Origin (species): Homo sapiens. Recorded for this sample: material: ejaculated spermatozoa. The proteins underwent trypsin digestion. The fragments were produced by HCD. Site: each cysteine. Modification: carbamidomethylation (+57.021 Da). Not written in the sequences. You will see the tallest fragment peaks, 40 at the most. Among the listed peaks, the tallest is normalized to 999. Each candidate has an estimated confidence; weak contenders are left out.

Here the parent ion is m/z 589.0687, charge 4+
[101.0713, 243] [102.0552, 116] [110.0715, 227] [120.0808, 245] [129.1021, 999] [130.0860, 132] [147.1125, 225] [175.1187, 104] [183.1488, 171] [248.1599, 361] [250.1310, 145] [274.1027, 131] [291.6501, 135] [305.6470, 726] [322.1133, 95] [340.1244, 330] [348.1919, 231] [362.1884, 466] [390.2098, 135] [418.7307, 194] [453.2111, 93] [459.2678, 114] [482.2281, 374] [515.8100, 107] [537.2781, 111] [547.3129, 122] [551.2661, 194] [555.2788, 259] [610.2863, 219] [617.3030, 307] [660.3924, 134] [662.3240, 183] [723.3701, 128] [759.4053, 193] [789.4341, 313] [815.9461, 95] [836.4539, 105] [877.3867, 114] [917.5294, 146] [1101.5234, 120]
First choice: MRGHQLLSADVDIKELAVETK
Reliability: confident
Molecular formula: C101H173N29O33S | Calculated mass: 2352.2471 Da | Matched intensity: 71% | Protein: Vesicle-fusing ATPase (NSF, P46459) | Protein positions: 414-434 | Taxon: Homo sapiens | Observed mass: 2352.246 Da | Order not shown by the fragments: M1-H4, S8-D10, V11-D12, A17-E19
Peak labels: 101.0713 is immonium Q, 102.0552 is immonium E, 110.0715 is immonium H, 129.1021 is y1-H2O, 130.0860 is y1-NH3, 147.1125 is y1, 248.1599 is y2, 274.1027 is internal SAD, 305.6470 is b5 2+, 362.1884 is b6 2+, 418.7307 is b7 2+, 459.2678 is y8 2+, 482.2281 is b4, 515.8100 is y9 2+, 547.3129 is y5, 555.2788 is b10 2+, 610.2863 is b5, 660.3924 is y6, 662.3240 is b12 2+, 723.3701 is b6, 759.4053 is y14 2+, 789.4341 is y7, 815.9461 is y15 2+, 836.4539 is b7, 917.5294 is y8
Probable second peptide in the scan: SDHIPIPQHYWWGK [z=3] - 340.1244 is b3, 390.2098 is y3, 453.2111 is b4, 1101.5234 is y8